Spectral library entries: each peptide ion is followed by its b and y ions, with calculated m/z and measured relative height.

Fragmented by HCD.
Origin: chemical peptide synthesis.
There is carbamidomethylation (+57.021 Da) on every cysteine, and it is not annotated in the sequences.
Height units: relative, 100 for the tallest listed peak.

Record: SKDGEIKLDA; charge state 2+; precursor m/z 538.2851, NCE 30
205.082 <30%> y_2
216.134 <69%> b_2
318.166 <8%> y_3
331.161 <24%> b_3
436.248 <20%> b_8(2+)
446.261 <31%> y_4
493.761 <52%> b_9(2+)
494.769 <26%> y_9(2+)
517.225 <10%> b_5
559.345 <23%> y_5
630.309 <19%> b_6
688.388 <6%> y_6
745.409 <28%> y_7
758.404 <17%> b_7
860.436 <100%> y_8
871.488 <15%> b_8

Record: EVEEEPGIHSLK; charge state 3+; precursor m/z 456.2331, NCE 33
147.113 <46%> y_1
229.118 <9%> b_2
242.648 <4%> y_4(2+)
260.197 <16%> y_2
327.700 <5%> y_6(2+)
347.229 <27%> y_3
376.227 <100%> y_7(2+)
484.288 <40%> y_4
597.372 <4%> y_5
654.393 <34%> y_6
751.446 <71%> y_7
880.489 <4%> y_8

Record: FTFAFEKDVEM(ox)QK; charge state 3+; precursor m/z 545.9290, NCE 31
147.113 <10%> y_1
249.123 <37%> b_2
275.171 <5%> y_2
396.192 <2%> b_3
422.207 <10%> y_3
447.223 <8%> y_7(2+)
467.229 <4%> b_4
511.745 <7%> y_8(2+)
551.249 <11%> y_4
585.279 <36%> y_9(2+)
620.798 <47%> y_10(2+)
650.318 <9%> y_5
681.308 <1%> b_11(2+)
694.332 <100%> y_11(2+)
744.856 <50%> y_12(2+)
765.345 <20%> y_6
893.440 <15%> y_7
1022.482 <8%> y_8
1169.551 <7%> y_9
1240.588 <3%> y_10

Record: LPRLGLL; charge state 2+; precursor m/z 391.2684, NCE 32
132.102 <26%> y_1
245.186 <2%> y_2
269.179 <2%> b_5(2+)
334.726 <7%> y_6(2+)
367.245 <4%> b_3
480.329 <1%> b_4
537.351 <46%> b_5
571.393 <11%> y_5
650.435 <21%> b_6
668.445 <100%> y_6

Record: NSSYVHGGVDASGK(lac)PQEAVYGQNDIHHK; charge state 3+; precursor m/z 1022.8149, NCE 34
202.082 <13%> b_2
284.172 <36%> y_2
421.231 <43%> y_3
452.178 <9%> b_4
534.315 <24%> y_4
556.268 <11%> y_9(2+)
688.305 <28%> b_6
763.385 <22%> y_6
802.348 <10%> b_8
818.397 <19%> y_14(2+)
901.416 <16%> b_9
948.465 <63%> y_8
1016.443 <37%> b_10
1111.528 <100%> y_9
1210.596 <23%> y_10
1231.534 <28%> b_13
1281.633 <35%> y_11
1410.676 <27%> y_12
1431.650 <99%> b_14
1635.787 <30%> y_14

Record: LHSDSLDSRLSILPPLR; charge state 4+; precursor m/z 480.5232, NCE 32
175.119 <9%> y_1
193.132 <1%> y_3(2+)
241.658 <28%> y_4(2+)
251.150 <32%> b_2
288.203 <2%> y_2
298.200 <1%> y_5(2+)
338.182 <3%> b_3
385.256 <38%> y_3
453.209 <2%> b_4
482.309 <100%> y_4
506.246 <3%> b_9(2+)
540.241 <4%> b_5
562.788 <5%> b_10(2+)
576.367 <3%> y_10(2+)
595.393 <3%> y_5
606.304 <57%> b_11(2+)
633.880 <6%> y_11(2+)
653.325 <1%> b_6
662.846 <23%> b_12(2+)
719.388 <5%> b_13(2+)
768.352 <4%> b_7
1211.601 <4%> b_11

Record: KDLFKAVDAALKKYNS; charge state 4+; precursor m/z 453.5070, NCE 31
106.050 <40%> y_1
220.093 <9%> y_2
244.129 <20%> b_2
316.692 <2%> b_5(2+)
320.177 <7%> y_5(2+)
352.211 <9%> b_6(2+)
357.213 <20%> b_3
370.205 <2%> y_10(3+)
376.719 <18%> y_6(2+)
383.156 <4%> y_3
393.884 <4%> y_11(3+)
401.745 <4%> b_7(2+)
412.237 <18%> y_7(2+)
436.582 <9%> y_12(3+)
447.756 <60%> y_8(2+)
459.258 <42%> b_8(2+)
476.957 <2%> b_13(3+)
485.605 <11%> y_13(3+)
494.777 <18%> b_9(2+)
504.282 <33%> b_4
505.269 <71%> y_9(2+)
511.251 <29%> y_4
523.300 <16%> y_14(3+)
530.295 <11%> b_10(2+)
531.312 <13%> b_14(3+)
554.803 <71%> y_10(2+)
561.642 <47%> y_15(3+)
569.326 <4%> b_15(3+)
590.322 <100%> y_11(2+)
639.346 <47%> y_5
654.370 <27%> y_12(2+)
703.414 <9%> b_6
727.904 <9%> y_13(2+)
752.430 <20%> y_6
802.482 <2%> b_7
823.467 <7%> y_7
894.504 <7%> y_8
1009.531 <11%> y_9
1059.583 <4%> b_10

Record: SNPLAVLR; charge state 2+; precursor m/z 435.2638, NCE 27
175.119 <3%> y_1
202.082 <23%> b_2
288.203 <3%> y_2
299.135 <2%> b_3
334.726 <100%> y_6(2+)
387.271 <8%> y_3
458.309 <40%> y_4
571.393 <20%> y_5
668.445 <76%> y_6

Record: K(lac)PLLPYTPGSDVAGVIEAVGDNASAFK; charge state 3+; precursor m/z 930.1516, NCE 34
147.113 <17%> y_1
294.181 <21%> y_2
298.176 <8%> b_2
365.218 <16%> y_3
411.260 <26%> b_3
452.250 <25%> y_4
523.287 <11%> y_5
524.344 <50%> b_4
637.330 <21%> y_6
670.858 <23%> b_12(2+)
706.377 <12%> b_13(2+)
734.888 <26%> b_14(2+)
752.357 <21%> y_7
784.460 <14%> b_6
809.379 <100%> y_8
885.508 <94%> b_7
908.447 <43%> y_9
979.484 <47%> y_10
1039.582 <8%> b_9
1108.527 <50%> y_11
1221.611 <43%> y_12
1241.641 <79%> b_11
1340.710 <9%> b_12
1377.701 <10%> y_14
1411.747 <13%> b_13
1468.768 <43%> b_14
1567.837 <14%> b_15

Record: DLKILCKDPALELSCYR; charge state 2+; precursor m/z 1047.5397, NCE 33
175.119 <19%> y_1
229.118 <4%> b_2
357.213 <11%> b_3
470.297 <43%> b_4
583.381 <13%> b_5
585.245 <4%> y_4
698.329 <8%> y_5
743.412 <5%> b_6
827.372 <8%> y_6
869.437 <8%> y_14(2+)
871.507 <6%> b_7
933.484 <10%> y_15(2+)
940.456 <4%> y_7
986.534 <13%> b_8
990.026 <12%> y_16(2+)
1108.546 <100%> y_9
1223.573 <21%> y_10
1351.667 <9%> y_11
1511.698 <9%> y_12
1624.782 <5%> y_13

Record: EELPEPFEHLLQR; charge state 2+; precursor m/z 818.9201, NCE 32
175.119 <7%> y_1
259.092 <63%> b_2
303.178 <7%> y_2
372.177 <8%> b_3
416.262 <10%> y_3
469.229 <1%> b_4
471.761 <3%> y_7(2+)
520.288 <100%> y_8(2+)
529.346 <9%> y_4
584.809 <3%> y_9(2+)
598.272 <1%> b_5
633.336 <63%> y_10(2+)
666.405 <21%> y_5
689.878 <21%> y_11(2+)
795.447 <11%> y_6
942.516 <7%> y_7
1039.568 <84%> y_8
1168.611 <11%> y_9
1221.579 <2%> b_10
1265.664 <64%> y_10
1378.748 <2%> y_11

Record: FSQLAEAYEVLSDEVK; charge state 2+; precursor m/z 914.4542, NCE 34
147.113 <23%> y_1
235.108 <27%> b_2
246.181 <28%> y_2
363.166 <55%> b_3
375.224 <19%> y_3
476.250 <24%> b_4
490.251 <31%> y_4
547.287 <6%> b_5
577.283 <78%> y_5
676.330 <8%> b_6
690.367 <63%> y_6
747.367 <4%> b_7
789.435 <44%> y_7
918.478 <52%> y_8
1081.541 <81%> y_9
1152.578 <82%> y_10
1281.621 <85%> y_11
1352.658 <100%> y_12
1453.685 <6%> b_13
1465.742 <36%> y_13

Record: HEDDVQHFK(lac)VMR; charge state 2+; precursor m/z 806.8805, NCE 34
175.119 <34%> y_1
267.109 <76%> b_2
306.159 <12%> y_2
382.136 <26%> b_3
405.228 <18%> y_3
445.239 <7%> y_6(2+)
497.163 <49%> b_4
596.231 <23%> b_5
604.770 <11%> b_9(2+)
605.344 <26%> y_4
654.304 <9%> b_10(2+)
673.830 <11%> y_10(2+)
724.290 <26%> b_6
738.351 <19%> y_11(2+)
752.412 <48%> y_5
861.349 <13%> b_7
889.471 <79%> y_6
1008.417 <8%> b_8
1017.530 <66%> y_7
1116.598 <52%> y_8
1208.533 <10%> b_9
1231.625 <37%> y_9
1307.601 <7%> b_10
1346.652 <100%> y_10
1475.695 <66%> y_11

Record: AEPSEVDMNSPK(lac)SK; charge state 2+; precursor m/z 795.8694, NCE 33
147.113 <14%> y_1
201.087 <21%> b_2
234.145 <16%> y_2
298.140 <8%> b_3
434.261 <5%> y_3
531.314 <82%> y_4
618.346 <37%> y_5
695.830 <91%> y_12(2+)
732.389 <34%> y_6
863.429 <47%> y_7
978.456 <100%> y_8
1077.525 <61%> y_9
1206.567 <48%> y_10
1293.599 <52%> y_11
1390.652 <26%> y_12